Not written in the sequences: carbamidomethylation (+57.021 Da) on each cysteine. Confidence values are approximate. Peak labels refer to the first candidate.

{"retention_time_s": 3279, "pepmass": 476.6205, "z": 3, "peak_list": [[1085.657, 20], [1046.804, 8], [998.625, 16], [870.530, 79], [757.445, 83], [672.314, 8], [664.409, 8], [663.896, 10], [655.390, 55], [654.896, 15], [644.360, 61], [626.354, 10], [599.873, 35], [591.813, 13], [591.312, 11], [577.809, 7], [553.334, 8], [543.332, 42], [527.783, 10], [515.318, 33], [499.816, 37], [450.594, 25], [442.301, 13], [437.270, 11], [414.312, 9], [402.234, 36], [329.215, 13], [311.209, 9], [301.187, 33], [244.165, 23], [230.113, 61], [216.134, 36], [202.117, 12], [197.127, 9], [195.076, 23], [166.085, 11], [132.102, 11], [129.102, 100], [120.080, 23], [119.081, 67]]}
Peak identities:
244.165: y2+ +PK
301.187: y3+ +G
402.234: y4+ +T
515.318: y5+ +L
644.360: y6+ +E
757.445: y7+ +L
870.530: y8+ +L
998.625: y9+ +K
499.816: y9++
1085.657: y10+ +S
543.332: y10++
599.873: y11++ +L
663.896: y12++ +Q
230.113: b2+ +TQ
129.102: y1-H2O+
626.354: y6-H2O+
654.896: y12-H2O++
655.390: y12-NH3++
202.117: a2+
216.134: int SK
311.209: int LSK-H2O
329.215: int LSK
442.301: int LSKL
Candidates:
1. TQLSKLLELTGPK | near certain, 99%
Molecular formula: C64H114N16O20; Theoretical neutral mass: 1426.8395 Da; Protein's organism: Homo sapiens; Neutral mass: 1426.840 Da; Order taken from the database: P12-K13

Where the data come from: The sample was sourced from Homo sapiens. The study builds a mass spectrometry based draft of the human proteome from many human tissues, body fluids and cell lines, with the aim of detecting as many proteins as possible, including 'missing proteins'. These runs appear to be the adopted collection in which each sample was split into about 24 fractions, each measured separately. The fragments were produced by HCD.